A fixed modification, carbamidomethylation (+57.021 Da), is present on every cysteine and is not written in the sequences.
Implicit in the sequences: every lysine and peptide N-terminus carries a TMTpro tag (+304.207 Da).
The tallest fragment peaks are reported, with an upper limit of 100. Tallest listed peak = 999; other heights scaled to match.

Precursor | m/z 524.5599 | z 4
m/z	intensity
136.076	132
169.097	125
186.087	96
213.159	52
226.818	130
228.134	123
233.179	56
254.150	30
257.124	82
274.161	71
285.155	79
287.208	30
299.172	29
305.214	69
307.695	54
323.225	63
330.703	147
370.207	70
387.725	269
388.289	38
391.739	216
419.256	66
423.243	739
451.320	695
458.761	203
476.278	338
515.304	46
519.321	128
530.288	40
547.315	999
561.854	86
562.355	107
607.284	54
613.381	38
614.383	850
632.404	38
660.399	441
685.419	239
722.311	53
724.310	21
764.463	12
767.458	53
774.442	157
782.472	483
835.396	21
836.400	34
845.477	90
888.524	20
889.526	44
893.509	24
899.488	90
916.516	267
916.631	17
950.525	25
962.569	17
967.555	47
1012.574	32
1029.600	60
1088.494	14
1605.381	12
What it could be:
1) NGALNAAIVGQPAYK | near certain
Modified residues: only the fixed ones
Monoisotopic mass: 2094.2083 Da
Precursor mass error: +1.1 ppm
Explained intensity: 72%
Cleavages seen: 13 of 14
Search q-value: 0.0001
Precursor neutral mass: 2094.210 Da
Residues whose order the peaks leave open: G10-Q11
Identified fragments: 547.315: b3 | 614.383: y2 | 451.320: y1 | 782.472: y4 | 660.399: b4 | 476.278: b2 | 916.516: b7 | 685.419: y3 | 391.739: y4^2+ | 774.442: b5 | 136.076: Y immonium | 519.321: a3 | 169.097: int(PA) | 228.134: int(LN) | 186.087: int(NA) | 899.488: b7-17 | 845.477: b6 | 257.124: int(NAA) | 285.155: int(VGQ) | 370.207: int(ALNA) | 305.214: tag ion | 419.256: b1 | 1029.600: b8 | 307.695: y2^2+ | 213.159: int(IV) | 967.555: y6 | 530.288: b3-17 | 632.404: a4 | 1012.574: b8-17 | 299.172: int(ALN) | 950.525: y6-17 | 893.509: y5-17 | 888.524: a7 | 764.463: y4-18

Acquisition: Enzyme: trypsin. Acquired on Orbitrap Fusion Lumos.